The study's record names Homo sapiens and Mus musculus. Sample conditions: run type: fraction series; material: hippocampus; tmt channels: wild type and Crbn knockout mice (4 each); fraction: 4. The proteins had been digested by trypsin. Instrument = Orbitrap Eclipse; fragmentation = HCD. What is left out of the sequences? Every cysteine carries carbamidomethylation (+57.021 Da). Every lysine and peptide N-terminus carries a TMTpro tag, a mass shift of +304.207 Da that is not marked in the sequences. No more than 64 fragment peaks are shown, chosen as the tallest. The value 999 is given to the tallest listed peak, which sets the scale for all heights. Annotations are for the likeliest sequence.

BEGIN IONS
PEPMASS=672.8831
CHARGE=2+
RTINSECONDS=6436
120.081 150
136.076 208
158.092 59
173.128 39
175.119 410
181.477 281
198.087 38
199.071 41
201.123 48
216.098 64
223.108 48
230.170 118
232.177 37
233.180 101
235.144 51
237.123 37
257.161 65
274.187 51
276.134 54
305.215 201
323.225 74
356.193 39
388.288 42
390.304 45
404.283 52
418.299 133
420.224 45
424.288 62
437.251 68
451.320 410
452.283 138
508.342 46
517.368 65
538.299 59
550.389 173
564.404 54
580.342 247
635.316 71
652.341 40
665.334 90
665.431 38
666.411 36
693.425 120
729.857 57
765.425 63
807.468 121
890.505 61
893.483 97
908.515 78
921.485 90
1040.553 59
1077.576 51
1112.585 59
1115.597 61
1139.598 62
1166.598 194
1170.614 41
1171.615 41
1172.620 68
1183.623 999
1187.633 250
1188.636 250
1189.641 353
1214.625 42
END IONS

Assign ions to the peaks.
y1 (175.119), y2 (274.187), y3 (437.251), y4 (538.299), y5 (652.341), y6 (765.425), y7 (893.483), b1 (452.283), b2 (580.342), b3 (693.425), b4 (807.468), b5 (908.515), y1-NH3 (158.092), y2-NH3 (257.161), y3-NH3 (420.224), y5-NH3 (635.316), b5-H2O (890.505), a1 (424.288), a3 (665.431), int QIN (356.193), Imm-F (120.081), Imm-Y (136.076), cleaved tag (305.215)

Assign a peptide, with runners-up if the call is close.
FQINTYVR (near certain, 99%)

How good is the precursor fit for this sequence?
The calculated m/z is 672.8834, so the error is -0.4 ppm.

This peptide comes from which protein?
Lysosome membrane protein 2 (Scarb2, O35114, Mus musculus), residues 383 to 390.

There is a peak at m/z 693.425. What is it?
That's b3 at m/z 693.425, in other words the first 3 residues (FQI), charge 1+.

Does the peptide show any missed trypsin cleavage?
There are none.